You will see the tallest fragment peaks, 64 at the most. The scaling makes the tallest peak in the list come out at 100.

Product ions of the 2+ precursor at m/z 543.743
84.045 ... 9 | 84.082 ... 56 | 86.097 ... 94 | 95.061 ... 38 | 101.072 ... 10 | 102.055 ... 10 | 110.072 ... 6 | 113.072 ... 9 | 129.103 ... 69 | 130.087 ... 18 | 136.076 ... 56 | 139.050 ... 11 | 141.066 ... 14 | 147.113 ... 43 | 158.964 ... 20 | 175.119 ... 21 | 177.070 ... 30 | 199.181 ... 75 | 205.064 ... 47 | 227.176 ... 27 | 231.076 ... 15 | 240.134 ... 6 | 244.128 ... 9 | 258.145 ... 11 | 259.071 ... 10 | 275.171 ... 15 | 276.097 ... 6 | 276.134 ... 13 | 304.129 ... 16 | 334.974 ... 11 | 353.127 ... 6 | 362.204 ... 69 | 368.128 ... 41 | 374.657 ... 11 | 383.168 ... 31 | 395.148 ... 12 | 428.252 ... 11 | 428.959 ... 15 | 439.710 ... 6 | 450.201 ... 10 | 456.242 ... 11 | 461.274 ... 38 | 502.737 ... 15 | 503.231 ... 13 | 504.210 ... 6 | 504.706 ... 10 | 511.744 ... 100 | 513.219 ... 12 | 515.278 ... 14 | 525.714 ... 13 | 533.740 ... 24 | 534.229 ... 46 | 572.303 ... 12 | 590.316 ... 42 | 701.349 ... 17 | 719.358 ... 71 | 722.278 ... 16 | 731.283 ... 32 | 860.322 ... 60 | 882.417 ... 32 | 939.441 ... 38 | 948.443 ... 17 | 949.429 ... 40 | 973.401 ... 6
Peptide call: M(ox)GYEEVSQK
Estimated confidence: 0.99
Next best: none in contention
Monoisotopic mass: 1085.4699 Da | Bond coverage: 8 of 8 | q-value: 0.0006 | Order not fixed by the main ion series: none
What each peak is: 147.113 [y1]; 275.171 [y2]; 362.204 [y3]; 461.274 [y4]; 590.316 [y5]; 719.358 [y6]; 882.417 [y7]; 939.441 [y8]; 205.064 [b2]; 368.128 [b3]; 129.103 [y1-H2O]; 130.087 [y1-NH3]; 258.145 [y2-NH3]; 572.303 [y5-H2O]; 701.349 [y6-H2O]; 141.066 [b2-CH4SO]; 304.129 [b3-CH4SO]; 177.070 [a2]; 511.744 [precursor-CH4SO++]; 84.045 [imm E-H2O]; 84.082 [imm K-NH3]; 101.072 [imm Q]; 102.055 [imm E]; 136.076 [imm Y]

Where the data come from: The sample comes from Homo sapiens. Experimental condition: strain: HEK293T; material: cells; extract: GST-linear TUBE pulldown, in-gel tryptic digest. Peptides were generated by digestion with trypsin. Instrument: Q Exactive (fragmentation by HCD).